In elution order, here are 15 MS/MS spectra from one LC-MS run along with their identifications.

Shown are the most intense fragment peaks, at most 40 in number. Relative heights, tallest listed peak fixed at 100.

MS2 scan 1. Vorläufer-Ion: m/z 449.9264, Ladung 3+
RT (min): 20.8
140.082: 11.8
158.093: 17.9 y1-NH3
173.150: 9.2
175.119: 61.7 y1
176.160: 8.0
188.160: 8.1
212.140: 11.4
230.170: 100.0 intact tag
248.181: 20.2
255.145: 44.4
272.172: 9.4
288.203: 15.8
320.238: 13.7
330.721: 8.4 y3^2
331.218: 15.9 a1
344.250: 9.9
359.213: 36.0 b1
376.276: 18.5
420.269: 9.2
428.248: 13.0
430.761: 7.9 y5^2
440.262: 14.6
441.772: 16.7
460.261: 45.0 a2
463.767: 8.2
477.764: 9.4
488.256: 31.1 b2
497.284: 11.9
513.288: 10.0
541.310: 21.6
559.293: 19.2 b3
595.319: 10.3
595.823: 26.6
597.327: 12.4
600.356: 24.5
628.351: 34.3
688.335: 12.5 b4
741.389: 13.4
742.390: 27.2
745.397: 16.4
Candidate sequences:
1. [+229.1629]-EEAEQK[+229.1629]R | 0.90
Mods: a TMT 6/10/11-plex tag on the N-terminus and a TMT 6/10/11-plex tag on K6
Protein's organism: Mus musculus
Precursor neutral mass: 1346.757 Da
Order not fixed by the main ion series: Q5-K6

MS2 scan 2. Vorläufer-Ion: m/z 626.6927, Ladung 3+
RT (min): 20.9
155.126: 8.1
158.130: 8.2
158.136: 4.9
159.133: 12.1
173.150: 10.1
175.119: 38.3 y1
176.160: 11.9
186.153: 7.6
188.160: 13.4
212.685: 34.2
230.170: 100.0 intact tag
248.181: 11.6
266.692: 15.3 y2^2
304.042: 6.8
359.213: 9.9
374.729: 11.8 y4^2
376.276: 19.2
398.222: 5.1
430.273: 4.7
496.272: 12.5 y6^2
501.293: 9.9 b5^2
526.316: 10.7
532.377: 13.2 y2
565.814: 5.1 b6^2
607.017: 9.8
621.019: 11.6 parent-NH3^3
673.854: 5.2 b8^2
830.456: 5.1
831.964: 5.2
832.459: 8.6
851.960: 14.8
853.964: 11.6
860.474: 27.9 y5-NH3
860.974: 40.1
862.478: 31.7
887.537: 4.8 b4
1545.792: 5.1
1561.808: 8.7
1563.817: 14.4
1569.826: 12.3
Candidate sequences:
1. [+229.1629]-GK[+229.1629]NENESEK[+229.1629]R | 0.99
Mods: a TMT 6/10/11-plex tag on the N-terminus, a TMT 6/10/11-plex tag on K2 and a TMT 6/10/11-plex tag on K9
Precursor neutral mass: 1877.056 Da
Order not fixed by the main ion series: G1-E4, S7-E8

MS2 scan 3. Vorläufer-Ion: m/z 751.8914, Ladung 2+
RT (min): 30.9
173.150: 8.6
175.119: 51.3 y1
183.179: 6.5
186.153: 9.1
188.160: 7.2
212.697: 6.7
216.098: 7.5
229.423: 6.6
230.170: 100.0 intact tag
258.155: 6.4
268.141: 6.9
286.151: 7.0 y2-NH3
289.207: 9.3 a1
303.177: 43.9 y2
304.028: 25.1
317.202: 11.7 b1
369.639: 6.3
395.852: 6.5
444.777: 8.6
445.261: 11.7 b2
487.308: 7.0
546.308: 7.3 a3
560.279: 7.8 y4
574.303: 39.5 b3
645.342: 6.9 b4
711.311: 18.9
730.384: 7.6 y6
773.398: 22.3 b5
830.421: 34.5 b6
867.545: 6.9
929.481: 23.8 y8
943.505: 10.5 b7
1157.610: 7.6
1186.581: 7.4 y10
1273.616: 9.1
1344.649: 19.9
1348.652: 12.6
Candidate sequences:
1. [+229.1629]-SQEAQGLQEQR | 0.99
Mods: a TMT 6/10/11-plex tag on the N-terminus
Protein's organism: Mus musculus
Precursor neutral mass: 1501.768 Da
Order not fixed by the main ion series: Q8-E9

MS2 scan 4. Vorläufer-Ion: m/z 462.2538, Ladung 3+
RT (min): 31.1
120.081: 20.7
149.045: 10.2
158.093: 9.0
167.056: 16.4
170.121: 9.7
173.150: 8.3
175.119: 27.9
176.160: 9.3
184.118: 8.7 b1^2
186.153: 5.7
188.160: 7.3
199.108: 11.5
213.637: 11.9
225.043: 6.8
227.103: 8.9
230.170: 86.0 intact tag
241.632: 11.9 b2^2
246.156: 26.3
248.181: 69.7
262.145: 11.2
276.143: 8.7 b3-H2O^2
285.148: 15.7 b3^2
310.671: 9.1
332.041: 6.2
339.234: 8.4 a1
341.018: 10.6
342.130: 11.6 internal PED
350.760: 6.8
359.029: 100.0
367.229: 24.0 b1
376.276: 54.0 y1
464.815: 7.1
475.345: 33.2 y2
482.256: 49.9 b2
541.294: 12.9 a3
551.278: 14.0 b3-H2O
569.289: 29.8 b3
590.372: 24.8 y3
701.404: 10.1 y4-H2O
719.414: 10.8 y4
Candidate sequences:
1. [+229.1629]-HDSPEDVK[+229.1629] | 0.99
Mods: a TMT 6/10/11-plex tag on the N-terminus and a TMT 6/10/11-plex tag on K8
Protein's organism: Mus musculus
Precursor neutral mass: 1383.740 Da
Order not fixed by the main ion series: none

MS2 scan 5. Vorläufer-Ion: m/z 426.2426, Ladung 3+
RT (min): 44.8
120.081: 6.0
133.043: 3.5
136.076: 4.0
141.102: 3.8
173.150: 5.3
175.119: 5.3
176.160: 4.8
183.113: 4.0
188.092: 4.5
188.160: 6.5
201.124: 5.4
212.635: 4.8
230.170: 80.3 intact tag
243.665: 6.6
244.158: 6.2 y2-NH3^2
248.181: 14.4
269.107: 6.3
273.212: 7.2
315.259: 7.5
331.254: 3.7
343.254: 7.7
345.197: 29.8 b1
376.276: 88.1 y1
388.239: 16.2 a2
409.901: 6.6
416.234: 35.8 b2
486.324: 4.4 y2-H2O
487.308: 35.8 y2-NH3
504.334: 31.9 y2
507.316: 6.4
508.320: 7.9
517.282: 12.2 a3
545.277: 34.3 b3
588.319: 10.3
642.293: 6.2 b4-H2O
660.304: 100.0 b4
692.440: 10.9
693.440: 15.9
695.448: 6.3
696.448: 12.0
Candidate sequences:
1. [+229.1629]-DAEDLQK[+229.1629] | 0.99
Mods: a TMT 6/10/11-plex tag on the N-terminus and a TMT 6/10/11-plex tag on K7
Protein's organism: Mus musculus
Precursor neutral mass: 1275.706 Da
Order not fixed by the main ion series: none

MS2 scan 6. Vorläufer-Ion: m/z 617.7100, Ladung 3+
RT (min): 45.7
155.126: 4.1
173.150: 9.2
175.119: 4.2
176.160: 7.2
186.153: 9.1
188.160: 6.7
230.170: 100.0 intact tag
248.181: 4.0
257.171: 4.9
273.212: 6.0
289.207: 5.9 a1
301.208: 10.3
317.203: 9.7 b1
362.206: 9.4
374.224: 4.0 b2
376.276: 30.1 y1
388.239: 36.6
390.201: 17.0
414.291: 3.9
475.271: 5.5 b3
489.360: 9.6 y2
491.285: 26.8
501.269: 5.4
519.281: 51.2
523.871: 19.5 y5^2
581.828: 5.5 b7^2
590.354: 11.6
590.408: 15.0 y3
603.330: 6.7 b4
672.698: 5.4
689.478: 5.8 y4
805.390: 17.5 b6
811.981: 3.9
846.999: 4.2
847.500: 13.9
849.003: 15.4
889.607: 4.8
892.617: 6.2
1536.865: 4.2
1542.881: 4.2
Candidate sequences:
1. [+229.1629]-SGTQSDK[+229.1629]VTLK[+229.1629] | 0.99
Mods: a TMT 6/10/11-plex tag on the N-terminus, a TMT 6/10/11-plex tag on K7 and a TMT 6/10/11-plex tag on K11
Protein's organism: Mus musculus
Precursor neutral mass: 1850.108 Da
Order not fixed by the main ion series: S5-D6

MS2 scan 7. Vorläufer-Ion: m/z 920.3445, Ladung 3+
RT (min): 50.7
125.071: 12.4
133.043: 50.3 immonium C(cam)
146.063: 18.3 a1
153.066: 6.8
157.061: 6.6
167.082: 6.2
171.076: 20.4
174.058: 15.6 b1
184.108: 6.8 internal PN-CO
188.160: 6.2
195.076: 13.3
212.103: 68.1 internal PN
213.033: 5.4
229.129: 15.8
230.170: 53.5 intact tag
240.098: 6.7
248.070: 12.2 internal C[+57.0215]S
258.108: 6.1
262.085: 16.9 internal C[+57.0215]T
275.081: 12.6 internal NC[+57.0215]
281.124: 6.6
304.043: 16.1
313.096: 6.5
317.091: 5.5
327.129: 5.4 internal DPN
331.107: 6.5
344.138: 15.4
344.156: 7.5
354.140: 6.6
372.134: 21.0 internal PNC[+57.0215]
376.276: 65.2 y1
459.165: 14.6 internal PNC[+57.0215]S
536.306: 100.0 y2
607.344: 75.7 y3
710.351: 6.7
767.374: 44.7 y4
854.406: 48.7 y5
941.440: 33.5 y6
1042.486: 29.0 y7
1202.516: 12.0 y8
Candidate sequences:
1. [+42.0106]-MDPNC[+57.0215]SC[+57.0215]STGGSC[+57.0215]TC[+57.0215]TSSC[+57.0215]AC[+57.0215]K[+229.1629] | 0.90
Mods: acetylation on the N-terminus, carbamidomethylation on C5, carbamidomethylation on C7, carbamidomethylation on C13, carbamidomethylation on C15, carbamidomethylation on C19, carbamidomethylation on C21 and a TMT 6/10/11-plex tag on K22
Protein's organism: Mus musculus
Precursor neutral mass: 2758.012 Da
Order not fixed by the main ion series: D2-T14

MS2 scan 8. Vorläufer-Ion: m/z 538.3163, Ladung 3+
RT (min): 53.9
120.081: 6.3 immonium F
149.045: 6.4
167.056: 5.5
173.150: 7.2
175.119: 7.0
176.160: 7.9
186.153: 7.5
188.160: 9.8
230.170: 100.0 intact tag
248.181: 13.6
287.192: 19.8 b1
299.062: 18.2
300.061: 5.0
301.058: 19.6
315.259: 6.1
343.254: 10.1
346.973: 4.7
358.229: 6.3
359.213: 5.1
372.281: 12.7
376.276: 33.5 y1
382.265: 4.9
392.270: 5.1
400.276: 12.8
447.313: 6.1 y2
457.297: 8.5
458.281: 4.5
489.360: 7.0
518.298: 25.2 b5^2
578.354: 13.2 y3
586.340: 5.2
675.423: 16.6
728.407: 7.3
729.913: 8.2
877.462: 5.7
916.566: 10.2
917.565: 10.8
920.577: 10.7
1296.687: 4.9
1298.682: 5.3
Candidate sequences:
1. [+229.1629]-GK[+229.1629]FEDMAK[+229.1629] | 0.99
Mods: a TMT 6/10/11-plex tag on the N-terminus, a TMT 6/10/11-plex tag on K2 and a TMT 6/10/11-plex tag on K8
Precursor neutral mass: 1611.927 Da
Order not fixed by the main ion series: K2-D5

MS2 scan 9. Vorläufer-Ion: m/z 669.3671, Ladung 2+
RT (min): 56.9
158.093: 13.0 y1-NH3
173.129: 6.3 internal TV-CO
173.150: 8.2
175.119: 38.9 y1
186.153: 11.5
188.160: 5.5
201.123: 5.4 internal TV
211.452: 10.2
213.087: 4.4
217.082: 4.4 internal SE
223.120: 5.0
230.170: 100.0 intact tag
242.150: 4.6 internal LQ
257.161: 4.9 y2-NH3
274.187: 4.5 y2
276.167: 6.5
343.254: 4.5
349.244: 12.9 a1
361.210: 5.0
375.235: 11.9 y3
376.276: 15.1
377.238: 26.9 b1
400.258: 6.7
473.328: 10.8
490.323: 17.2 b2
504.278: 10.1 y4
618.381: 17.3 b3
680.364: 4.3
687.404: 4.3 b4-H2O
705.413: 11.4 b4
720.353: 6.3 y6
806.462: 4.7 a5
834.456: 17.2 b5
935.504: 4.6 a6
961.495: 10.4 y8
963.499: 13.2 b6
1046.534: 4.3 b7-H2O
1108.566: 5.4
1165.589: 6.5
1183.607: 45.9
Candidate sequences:
1. [+229.1629]-FLQSEETVR | 0.99
Mods: a TMT 6/10/11-plex tag on the N-terminus
Protein's organism: Mus musculus
Precursor neutral mass: 1336.720 Da
Order not fixed by the main ion series: none

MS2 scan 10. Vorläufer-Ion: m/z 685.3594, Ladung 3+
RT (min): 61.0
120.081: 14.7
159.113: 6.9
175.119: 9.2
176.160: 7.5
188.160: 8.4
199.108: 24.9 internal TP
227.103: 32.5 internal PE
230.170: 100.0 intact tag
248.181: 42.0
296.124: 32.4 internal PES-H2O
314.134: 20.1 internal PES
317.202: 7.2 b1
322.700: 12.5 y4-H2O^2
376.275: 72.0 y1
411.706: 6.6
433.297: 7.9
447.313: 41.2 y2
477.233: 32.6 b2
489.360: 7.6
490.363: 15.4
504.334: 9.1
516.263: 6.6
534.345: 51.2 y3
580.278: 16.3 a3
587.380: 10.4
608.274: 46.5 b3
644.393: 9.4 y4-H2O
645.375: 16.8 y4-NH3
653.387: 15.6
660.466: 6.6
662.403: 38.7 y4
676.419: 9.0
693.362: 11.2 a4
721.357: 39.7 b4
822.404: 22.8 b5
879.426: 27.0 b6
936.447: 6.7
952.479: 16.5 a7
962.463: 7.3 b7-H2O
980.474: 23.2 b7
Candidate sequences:
1. [+229.1629]-SC[+57.0215]MLTGTPESVQSAK[+229.1629] | 0.99
Mods: a TMT 6/10/11-plex tag on the N-terminus, carbamidomethylation on C2 and a TMT 6/10/11-plex tag on K15
Protein's organism: Mus musculus
Precursor neutral mass: 2053.056 Da
Order not fixed by the main ion series: P8-V11

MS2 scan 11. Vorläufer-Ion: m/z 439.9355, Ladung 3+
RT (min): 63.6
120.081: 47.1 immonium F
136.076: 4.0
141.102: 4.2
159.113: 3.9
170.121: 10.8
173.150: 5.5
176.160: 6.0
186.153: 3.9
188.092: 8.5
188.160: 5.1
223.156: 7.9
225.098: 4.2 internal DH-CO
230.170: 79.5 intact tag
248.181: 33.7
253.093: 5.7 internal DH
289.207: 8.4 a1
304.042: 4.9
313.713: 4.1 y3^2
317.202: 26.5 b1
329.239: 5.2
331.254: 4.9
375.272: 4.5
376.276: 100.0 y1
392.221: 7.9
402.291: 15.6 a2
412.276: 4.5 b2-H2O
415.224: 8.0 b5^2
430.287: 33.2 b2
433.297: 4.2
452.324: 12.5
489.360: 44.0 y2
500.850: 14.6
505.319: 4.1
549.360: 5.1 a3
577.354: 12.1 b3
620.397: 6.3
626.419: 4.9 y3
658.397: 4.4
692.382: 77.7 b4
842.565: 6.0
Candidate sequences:
1. [+229.1629]-SIFDHIK[+229.1629] | 0.99
Mods: a TMT 6/10/11-plex tag on the N-terminus and a TMT 6/10/11-plex tag on K7
Protein's organism: Mus musculus
Precursor neutral mass: 1316.785 Da
Order not fixed by the main ion series: none

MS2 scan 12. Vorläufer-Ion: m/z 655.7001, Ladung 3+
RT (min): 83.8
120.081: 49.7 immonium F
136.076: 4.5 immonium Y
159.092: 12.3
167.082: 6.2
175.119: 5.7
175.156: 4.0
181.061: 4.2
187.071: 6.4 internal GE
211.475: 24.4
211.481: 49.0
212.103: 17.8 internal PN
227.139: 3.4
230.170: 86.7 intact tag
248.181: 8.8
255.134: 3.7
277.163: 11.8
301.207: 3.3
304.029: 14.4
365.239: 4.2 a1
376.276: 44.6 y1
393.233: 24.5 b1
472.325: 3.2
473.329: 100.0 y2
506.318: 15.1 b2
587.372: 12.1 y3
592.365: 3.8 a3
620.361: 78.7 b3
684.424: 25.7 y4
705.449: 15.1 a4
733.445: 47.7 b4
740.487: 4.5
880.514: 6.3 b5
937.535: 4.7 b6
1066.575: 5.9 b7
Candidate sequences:
1. [+229.1629]-YLNIFGESQPNPK[+229.1629] | 0.99
Mods: a TMT 6/10/11-plex tag on the N-terminus and a TMT 6/10/11-plex tag on K13
Protein's organism: Mus musculus
Precursor neutral mass: 1964.078 Da
Order not fixed by the main ion series: S8-Q9

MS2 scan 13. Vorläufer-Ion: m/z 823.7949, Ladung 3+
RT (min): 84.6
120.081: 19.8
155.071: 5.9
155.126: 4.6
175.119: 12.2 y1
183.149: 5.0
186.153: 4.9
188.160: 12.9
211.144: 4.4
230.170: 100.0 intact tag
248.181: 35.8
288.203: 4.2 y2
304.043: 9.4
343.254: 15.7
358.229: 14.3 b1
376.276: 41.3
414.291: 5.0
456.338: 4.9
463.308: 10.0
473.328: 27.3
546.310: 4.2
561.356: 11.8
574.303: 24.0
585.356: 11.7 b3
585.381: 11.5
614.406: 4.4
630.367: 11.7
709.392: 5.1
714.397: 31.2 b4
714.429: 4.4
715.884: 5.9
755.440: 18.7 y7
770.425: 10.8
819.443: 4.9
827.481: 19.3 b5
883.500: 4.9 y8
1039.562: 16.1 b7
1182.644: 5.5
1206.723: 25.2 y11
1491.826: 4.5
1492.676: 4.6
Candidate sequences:
1. [+229.1629]-QLNELPDHSPLLQPGLAELR | 0.99
Mods: a TMT 6/10/11-plex tag on the N-terminus
Protein's organism: Mus musculus
Precursor neutral mass: 2468.363 Da
Order not fixed by the main ion series: L2-N3, P6-D7, H8-S9, P10-L12, P14-E18

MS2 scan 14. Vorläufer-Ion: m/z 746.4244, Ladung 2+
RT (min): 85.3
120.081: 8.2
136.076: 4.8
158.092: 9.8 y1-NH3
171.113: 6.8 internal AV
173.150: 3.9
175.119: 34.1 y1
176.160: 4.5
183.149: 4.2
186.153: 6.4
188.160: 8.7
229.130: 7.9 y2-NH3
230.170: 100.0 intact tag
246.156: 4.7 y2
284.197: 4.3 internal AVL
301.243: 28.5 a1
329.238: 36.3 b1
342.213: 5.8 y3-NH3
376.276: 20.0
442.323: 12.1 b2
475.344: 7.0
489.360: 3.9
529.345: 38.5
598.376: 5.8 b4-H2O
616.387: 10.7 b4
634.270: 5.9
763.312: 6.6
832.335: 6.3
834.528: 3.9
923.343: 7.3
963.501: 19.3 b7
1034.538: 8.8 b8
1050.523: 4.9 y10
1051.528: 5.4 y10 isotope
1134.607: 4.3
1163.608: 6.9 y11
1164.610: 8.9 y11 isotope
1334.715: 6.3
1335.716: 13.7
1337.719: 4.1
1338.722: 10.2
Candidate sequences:
1. [+229.1629]-VLSSMTDAVLAR | 0.99
Mods: a TMT 6/10/11-plex tag on the N-terminus
Protein's organism: Mus musculus
Precursor neutral mass: 1490.834 Da
Order not fixed by the main ion series: M5-D7, V9-L10

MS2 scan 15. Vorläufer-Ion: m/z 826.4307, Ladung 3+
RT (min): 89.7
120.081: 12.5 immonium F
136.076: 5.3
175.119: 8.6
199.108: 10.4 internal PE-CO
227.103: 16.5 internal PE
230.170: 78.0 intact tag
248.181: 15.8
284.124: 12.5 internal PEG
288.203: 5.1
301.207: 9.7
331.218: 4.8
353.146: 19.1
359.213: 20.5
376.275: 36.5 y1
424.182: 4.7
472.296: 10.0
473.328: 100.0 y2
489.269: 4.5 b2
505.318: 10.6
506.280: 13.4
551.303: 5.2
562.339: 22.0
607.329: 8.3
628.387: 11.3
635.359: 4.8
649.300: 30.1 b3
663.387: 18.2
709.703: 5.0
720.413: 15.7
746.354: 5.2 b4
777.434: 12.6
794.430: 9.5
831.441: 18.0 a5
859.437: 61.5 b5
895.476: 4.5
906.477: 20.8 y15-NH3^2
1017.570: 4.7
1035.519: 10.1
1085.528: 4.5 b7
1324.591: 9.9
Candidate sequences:
1. [+229.1629]-VC[+57.0215]C[+57.0215]PLPEGSALVTFEDPK[+229.1629] | 0.90
Mods: a TMT 6/10/11-plex tag on the N-terminus, carbamidomethylation on C2, carbamidomethylation on C3 and a TMT 6/10/11-plex tag on K18
Protein's organism: Mus musculus
Precursor neutral mass: 2476.270 Da
Order not fixed by the main ion series: V1-C2, P6-E7, G8-D16

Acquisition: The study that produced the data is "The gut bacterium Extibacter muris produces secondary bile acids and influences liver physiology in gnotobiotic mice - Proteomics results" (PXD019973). The origin of the sample is Mus musculus. Conditions of this sample: material: liver. The protease here was trypsin. The spectra were recorded on Q Exactive HF.